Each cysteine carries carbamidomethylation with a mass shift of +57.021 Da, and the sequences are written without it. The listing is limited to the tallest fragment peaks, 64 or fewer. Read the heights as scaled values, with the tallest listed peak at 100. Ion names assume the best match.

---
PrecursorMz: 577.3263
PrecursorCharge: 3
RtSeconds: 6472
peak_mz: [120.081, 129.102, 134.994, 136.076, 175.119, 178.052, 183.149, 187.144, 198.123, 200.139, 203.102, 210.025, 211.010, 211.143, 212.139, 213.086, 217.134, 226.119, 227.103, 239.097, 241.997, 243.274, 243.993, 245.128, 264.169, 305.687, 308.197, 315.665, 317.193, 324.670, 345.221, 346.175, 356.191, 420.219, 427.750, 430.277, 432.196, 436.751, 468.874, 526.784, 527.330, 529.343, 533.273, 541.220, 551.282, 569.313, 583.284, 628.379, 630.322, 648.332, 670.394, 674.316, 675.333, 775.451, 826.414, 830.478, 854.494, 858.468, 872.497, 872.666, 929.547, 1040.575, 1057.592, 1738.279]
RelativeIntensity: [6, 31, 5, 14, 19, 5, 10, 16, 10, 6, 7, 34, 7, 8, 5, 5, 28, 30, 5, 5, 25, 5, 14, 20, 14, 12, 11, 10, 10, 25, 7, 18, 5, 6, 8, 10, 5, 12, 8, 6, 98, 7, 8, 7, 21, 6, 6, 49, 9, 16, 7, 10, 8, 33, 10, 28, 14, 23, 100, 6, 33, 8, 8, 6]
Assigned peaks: 175.12 [y1+] | 317.19 [y3+] | 430.28 [y4+] | 527.33 [y5+] | 264.17 [y5++] | 628.38 [y6+] | 775.45 [y7+] | 872.50 [y8+] | 436.75 [y8++] | 200.14 [b2+] | 551.28 [b5+] | 648.33 [b6+] | 324.67 [b6++] | 858.47 [b8+] | 305.69 [y6-H2O++] | 854.49 [y8-H2O+] | 427.75 [y8-H2O++] | 346.18 [b3-NH3+] | 533.27 [b5-H2O+] | 630.32 [b6-H2O+] | 315.67 [b6-H2O++] | 830.48 [a8+] | 183.15 [internal PL-CO] | 211.14 [internal PL] | 217.13 [internal PF-CO] | 245.13 [internal PF] | 308.20 [internal PPL] | 120.08 [imm F] | 136.08 [imm Y]
Candidate: AKYTSPPLPFTPLAAR
Confidence in the match: leaning, 80%
Alternative assignments: AKYTSPPIPFTPLAAR (doubtful, 20%)
I/L variants: identical fragment masses.
Observed mass: 1728.957 Da

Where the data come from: Species listed for the study: Leishmania tarentolae and Trypanosoma cruzi cruzi. Proteins were digested with trypsin. The mass spectrometer was Q Exactive.